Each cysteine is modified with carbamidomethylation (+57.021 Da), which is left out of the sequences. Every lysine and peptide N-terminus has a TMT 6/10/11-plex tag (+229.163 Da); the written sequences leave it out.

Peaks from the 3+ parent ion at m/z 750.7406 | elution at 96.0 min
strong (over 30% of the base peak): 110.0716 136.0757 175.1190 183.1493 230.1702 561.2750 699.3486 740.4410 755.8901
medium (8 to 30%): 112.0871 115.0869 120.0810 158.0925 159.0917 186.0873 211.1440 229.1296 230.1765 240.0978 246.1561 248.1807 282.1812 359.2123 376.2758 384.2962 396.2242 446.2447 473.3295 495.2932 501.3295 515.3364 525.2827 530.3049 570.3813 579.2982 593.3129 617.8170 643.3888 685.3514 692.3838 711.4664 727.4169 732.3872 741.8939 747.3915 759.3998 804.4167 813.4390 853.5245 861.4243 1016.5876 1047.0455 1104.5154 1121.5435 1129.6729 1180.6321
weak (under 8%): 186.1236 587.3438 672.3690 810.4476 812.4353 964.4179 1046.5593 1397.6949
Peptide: ESFREQDIYLPIANVAR - 0.99
Modified residues: only the fixed ones; Chemical formula: C98[13C]4H161N26[15N]O30; Calculated mass: 2249.2007 Da; Error: -0.3 ppm; Share of listed intensity explained: 67%; Bond coverage: 11 of 16; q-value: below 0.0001; Species: Homo sapiens; Measured neutral mass: 2249.200 Da; Residues whose order the peaks leave open: R4-D7, A13-V15
Interpreted peaks: immonium R-17 (112.0871) | immonium F (120.0810) | immonium Y (136.0757) | y_1-17 (158.0925) | y_1 (175.1190) | int LP-28 (183.1493) | int AN (186.0873) | int LP (211.1440) | y_2-17 (229.1296) | intact tag (230.1702) | y_2 (246.1561) | int PIA (282.1812) | b_1 (359.2123) | int PIAN (396.2242) | b_2 (446.2447) | int PIANV (495.2932) | y_5 (530.3049) | b_7^2+ (561.2750) | b_3 (593.3129) | b_8^2+ (617.8170) | y_6 (643.3888) | b_9^2+ (699.3486) | b_4-17 (732.3872) | y_7 (740.4410) | b_10^2+ (755.8901) | b_11^2+ (804.4167) | y_8 (853.5245) | b_5-17 (861.4243) | y_9 (1016.5876) | b_7-17 (1104.5154) | b_7 (1121.5435) | y_10 (1129.6729) | b_9 (1397.6949)

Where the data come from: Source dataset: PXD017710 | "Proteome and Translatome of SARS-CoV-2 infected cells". Species of origin: Homo sapiens. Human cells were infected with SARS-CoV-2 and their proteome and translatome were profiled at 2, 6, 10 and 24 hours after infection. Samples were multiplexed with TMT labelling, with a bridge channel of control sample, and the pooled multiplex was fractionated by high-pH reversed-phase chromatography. Protein cleavage by trypsin. Run on Q Exactive HF, fragmented with HCD.